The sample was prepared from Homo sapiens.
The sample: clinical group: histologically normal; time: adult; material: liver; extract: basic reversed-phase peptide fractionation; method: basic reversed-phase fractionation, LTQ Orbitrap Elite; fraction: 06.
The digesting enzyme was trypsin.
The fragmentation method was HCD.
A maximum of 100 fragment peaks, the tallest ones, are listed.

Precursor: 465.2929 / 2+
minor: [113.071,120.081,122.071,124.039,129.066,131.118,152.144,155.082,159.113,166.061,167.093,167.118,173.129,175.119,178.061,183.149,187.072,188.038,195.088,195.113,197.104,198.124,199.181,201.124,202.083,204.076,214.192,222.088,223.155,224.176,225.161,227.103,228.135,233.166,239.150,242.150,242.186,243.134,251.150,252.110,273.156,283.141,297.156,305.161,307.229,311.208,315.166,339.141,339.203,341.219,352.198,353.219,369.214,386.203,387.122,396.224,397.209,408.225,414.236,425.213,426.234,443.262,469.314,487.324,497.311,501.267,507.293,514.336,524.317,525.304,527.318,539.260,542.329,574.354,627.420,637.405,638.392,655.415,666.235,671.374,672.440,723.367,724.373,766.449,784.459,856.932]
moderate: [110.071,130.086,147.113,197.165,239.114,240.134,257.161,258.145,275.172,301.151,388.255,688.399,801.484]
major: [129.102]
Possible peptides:
1) KINSVLQK (prob. 99%)
Mods: none
Formula: C41H76N12O12
Monoisotopic mass: 928.5706 Da
Precursor error: +0.7 ppm
Share of listed intensity explained: 62%
Organism: Homo sapiens
Order not fixed by the main ion series: none
Labelled peaks: y1-H2O (129.102) | y2-NH3 (258.145) | y1 (147.113) | y6 (688.399) | y1-NH3 (130.086) | int(NSV) (301.151) | y7 (801.484) | y2 (275.172) | y3 (388.255) | y2-H2O (257.161) | int(INSV) (414.236) | b5 (542.329) | a2 (214.192) | b6 (655.415) | int(NSV-H2O) (283.141) | b5-H2O (524.317) | int(INS) (315.166) | y6-NH3 (671.374) | b2-H2O (224.176) | y5 (574.354) | b2 (242.186) | b4 (443.262) | a5 (514.336) | b5-NH3 (525.304) | y4 (487.324) | int(INS-H2O) (297.156) | a6 (627.420) | b4-NH3 (426.234) | b3-NH3 (339.203) | b6-H2O (637.405) | y4-H2O (469.314) | b6-NH3 (638.392) | y7-NH3 (784.459) | int(VLQ) (341.219) | b2-NH3 (225.161) | b7-NH3 (766.449)